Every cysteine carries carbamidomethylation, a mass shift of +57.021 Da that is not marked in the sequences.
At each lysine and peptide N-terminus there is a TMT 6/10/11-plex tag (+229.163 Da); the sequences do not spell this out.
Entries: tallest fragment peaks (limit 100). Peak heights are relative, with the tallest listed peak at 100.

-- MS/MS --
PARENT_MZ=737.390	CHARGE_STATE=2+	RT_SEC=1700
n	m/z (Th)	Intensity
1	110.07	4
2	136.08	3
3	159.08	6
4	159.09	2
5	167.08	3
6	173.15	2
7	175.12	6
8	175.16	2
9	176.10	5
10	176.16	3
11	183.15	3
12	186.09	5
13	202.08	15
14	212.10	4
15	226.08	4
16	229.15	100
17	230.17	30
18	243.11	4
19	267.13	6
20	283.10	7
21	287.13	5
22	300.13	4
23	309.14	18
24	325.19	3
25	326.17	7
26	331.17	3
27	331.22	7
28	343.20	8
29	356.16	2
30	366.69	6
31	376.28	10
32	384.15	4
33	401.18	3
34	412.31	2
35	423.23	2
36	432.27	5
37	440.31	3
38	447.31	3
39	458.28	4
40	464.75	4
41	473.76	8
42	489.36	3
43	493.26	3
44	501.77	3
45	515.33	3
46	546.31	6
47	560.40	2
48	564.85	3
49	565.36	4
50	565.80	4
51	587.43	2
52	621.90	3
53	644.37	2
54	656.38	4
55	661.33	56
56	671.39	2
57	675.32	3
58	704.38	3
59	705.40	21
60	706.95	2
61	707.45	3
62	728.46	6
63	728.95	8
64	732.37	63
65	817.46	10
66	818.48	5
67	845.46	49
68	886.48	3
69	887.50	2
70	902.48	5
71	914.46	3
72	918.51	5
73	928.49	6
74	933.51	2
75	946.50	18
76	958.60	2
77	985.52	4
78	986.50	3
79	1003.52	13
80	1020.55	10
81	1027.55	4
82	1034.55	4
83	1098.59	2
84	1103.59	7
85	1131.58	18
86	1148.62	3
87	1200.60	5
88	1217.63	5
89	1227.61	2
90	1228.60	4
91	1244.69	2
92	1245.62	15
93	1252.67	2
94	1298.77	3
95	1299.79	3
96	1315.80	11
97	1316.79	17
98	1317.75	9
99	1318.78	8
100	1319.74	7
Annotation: 229.15 is y2+, 343.20 is y3+, 331.22 is b1+, 432.27 is b2+, 546.31 is b3+, 661.33 is b4+, 732.37 is b5+, 845.46 is b6+, 946.50 is b7+, 1003.52 is b8+, 1131.58 is b9+, 1245.62 is b10+, 325.19 is y3-H2O+, 326.17 is y3-NH3+, 928.49 is b7-H2O+, 985.52 is b8-H2O+, 986.50 is b8-NH3+, 1227.61 is b10-H2O+, 1228.60 is b10-NH3+, 704.38 is a5+, 817.46 is a6+, 918.51 is a7+, 1103.59 is a9+, 1217.63 is a10+, 159.08 is TG internal, 186.09 is GQ internal, 212.10 is NP internal, 243.11 is QN internal, 287.13 is TGQ internal, 300.13 is GQN internal, 401.18 is TGQN internal, 230.17 is cleaved tag
Candidate sequences: {"TTNDALTGQNPL": 0.99}
PTMs: only the fixed ones
Calculated mass: 1472.7674 Da
Backbone bonds with an ion: 10 of 11
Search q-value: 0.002
Source protein: Gliding motility-associated C-terminal domain-containing protein (EU348_17510, A0A411DR69)
Peptide ends: one end was not made by the enzyme

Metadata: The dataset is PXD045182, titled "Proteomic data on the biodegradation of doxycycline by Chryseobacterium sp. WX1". The biological material was derived from Chryseobacterium sp. P567. Protease: trypsin. Setup: Orbitrap Exploris 480, HCD.